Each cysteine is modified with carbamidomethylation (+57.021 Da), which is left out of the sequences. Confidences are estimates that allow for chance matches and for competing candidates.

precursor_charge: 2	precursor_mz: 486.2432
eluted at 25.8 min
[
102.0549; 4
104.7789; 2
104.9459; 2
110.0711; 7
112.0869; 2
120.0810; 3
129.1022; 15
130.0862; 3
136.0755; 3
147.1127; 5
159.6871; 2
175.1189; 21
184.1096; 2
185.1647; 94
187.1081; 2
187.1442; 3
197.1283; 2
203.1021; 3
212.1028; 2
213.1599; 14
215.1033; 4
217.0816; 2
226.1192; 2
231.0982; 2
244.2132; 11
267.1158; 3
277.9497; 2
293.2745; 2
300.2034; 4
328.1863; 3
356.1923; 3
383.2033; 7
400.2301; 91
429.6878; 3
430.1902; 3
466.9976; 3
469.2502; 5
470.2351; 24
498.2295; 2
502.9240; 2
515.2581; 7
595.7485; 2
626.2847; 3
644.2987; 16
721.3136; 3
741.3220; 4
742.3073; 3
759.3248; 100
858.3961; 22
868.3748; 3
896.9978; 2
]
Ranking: {"LVDEDPQR": "almost certain"}
PTMs: none | Chemical formula: C40H66N12O16 | Precursor mass error: -0.1 ppm | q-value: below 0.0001 | Protein: Uncharacterized protein (EHI_083620, C4M946) | Position in protein: 159-166 | Protein's organism: Entamoeba histolytica | Precursor neutral mass: 970.472 Da
Assignments:
- 175.12: y1
- 400.23: y3
- 515.26: y4
- 644.30: y5
- 759.32: y6
- 858.40: y7
- 213.16: b2
- 328.19: b3
- 383.20: y3-NH3
- 498.23: y4-NH3
- 626.28: y5-H2O
- 741.32: y6-H2O
- 742.31: y6-NH3
- 185.16: a2
- 187.11: internal-VD-CO
- 215.10: internal-VD
- 226.12: internal-PQ
- 102.05: E immonium
- 112.09: R-NH3 immonium

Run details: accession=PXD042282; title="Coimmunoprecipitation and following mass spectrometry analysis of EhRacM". Sampled organism(s): Entamoeba histolytica HM-1:IMSS. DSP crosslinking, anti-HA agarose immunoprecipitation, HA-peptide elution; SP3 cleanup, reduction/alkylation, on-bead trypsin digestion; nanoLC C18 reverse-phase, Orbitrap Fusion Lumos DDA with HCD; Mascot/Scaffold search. The sample: strain: HM-1:IMSS; material: trophozoites; genotype: HA-EhRacM overexpression; treatment: DSP crosslinking; medium: BIS medium; extract: anti-HA co-immunoprecipitation eluate. Peptides were generated by digestion with trypsin. Instrument = Orbitrap Fusion Lumos.